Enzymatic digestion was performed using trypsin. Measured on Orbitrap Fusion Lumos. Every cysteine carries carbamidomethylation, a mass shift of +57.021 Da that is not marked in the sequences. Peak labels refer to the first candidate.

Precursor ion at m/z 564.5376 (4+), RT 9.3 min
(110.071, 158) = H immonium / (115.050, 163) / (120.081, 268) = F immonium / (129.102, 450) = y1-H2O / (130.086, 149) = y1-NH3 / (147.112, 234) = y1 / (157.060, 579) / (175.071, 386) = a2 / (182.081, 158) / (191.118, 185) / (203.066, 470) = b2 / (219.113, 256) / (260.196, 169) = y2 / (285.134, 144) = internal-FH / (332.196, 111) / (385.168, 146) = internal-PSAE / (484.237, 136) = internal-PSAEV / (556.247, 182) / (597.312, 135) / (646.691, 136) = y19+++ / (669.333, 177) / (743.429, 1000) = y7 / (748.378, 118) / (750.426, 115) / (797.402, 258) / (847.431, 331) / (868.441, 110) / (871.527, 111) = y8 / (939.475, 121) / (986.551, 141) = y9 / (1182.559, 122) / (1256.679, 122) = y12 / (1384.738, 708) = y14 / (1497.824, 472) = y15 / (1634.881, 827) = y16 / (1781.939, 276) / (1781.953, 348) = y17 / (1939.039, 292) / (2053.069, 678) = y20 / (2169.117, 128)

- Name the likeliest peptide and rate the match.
  SDDGVFHIGAAAQDKPSAEVLK - 99%